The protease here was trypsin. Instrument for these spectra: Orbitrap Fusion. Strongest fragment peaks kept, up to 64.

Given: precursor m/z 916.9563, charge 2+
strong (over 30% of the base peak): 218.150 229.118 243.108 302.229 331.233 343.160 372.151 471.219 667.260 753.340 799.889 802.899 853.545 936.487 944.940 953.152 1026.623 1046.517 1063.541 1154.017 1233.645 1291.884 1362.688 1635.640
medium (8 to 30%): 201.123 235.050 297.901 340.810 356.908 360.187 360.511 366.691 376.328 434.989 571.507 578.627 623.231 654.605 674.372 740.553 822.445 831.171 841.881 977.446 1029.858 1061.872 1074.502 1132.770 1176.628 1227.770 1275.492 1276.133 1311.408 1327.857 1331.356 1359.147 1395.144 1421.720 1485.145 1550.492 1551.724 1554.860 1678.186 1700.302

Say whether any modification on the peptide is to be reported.
No reportable modification.

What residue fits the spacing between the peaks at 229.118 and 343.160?
Measured gap 114.042 versus residue mass 114.043: a match to asparagine (N).

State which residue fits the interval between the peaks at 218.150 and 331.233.
The interval measures 113.083 and matches leucine or isoleucine (L/I), residue mass 113.084.

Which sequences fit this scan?
#1 VENQEGIQNFDDILAK 99%

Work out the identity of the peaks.
1063.541,y9
218.150,y2
331.233,y3
1233.645,y11
471.219,b4
229.118,b2
343.160,b3
802.899,y14²⁺
372.151,int. ENQ
753.340,b7-NH3
1362.688,y12
1046.517,y9-NH3
1176.628,y10
201.123,a2
674.372,y6

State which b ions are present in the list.
b2, b3 and b4.